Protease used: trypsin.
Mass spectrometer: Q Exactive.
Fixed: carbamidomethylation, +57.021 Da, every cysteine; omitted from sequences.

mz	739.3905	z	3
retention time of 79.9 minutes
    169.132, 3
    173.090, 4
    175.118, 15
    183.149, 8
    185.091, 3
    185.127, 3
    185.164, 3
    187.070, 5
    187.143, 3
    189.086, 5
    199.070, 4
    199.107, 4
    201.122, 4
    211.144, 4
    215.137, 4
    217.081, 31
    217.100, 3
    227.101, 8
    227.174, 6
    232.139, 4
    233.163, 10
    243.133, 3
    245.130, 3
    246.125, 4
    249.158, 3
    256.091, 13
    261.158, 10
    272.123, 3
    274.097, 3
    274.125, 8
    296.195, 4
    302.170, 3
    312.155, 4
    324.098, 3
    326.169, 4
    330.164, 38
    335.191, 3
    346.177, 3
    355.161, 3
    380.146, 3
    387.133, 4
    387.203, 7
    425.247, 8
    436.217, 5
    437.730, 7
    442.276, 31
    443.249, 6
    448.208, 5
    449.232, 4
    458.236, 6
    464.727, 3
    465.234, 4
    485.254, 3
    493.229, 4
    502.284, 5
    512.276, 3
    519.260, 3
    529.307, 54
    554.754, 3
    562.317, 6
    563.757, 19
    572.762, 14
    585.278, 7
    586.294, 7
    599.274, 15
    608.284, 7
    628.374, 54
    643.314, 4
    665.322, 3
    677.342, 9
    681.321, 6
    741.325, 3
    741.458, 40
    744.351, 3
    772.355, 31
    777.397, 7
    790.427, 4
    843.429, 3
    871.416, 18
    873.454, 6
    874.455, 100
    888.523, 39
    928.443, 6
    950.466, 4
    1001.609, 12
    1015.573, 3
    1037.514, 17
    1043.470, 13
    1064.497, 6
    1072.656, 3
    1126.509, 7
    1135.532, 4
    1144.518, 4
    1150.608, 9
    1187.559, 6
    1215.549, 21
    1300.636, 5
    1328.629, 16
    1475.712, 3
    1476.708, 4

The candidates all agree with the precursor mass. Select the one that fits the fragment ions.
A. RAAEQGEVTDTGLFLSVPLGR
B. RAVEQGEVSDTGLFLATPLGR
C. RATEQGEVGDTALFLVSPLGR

Option C.

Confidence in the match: 0.99
Annotation: 628.374 y6, 529.307 y5, 741.458 y7, 888.523 y8, 217.081 internal DT, 772.355 b7, 442.276 y4, 1215.549 b12, 563.757 b11-18(2+), 871.416 b8, 1328.629 b13, 599.274 b12-18(2+), 175.118 y1, 572.762 b11(2+), 1043.470 b10, 1001.609 y9, 261.158 internal LF, 233.163 internal LF-28, 183.149 internal PL-28, 425.247 y4-17, 586.294 b5, 608.284 b12(2+), 1126.509 b11-18, 1187.559 a12, 928.443 b9, 458.236 b4, 189.086 internal DT-28, 1300.636 a13, 187.070 internal GE, 436.217 b8(2+), 211.144 internal PL, 199.070 internal DT-18, 643.314 b6, 1144.518 b11, 232.139 y2, 1476.708 b14 M+1, 173.090 internal AT, 843.429 a8, 512.276 y5-17, 272.123 internal VGD, 185.091 internal SP, 185.127 internal AL, 1475.712 b14, 1072.656 y10, 464.727 b9(2+)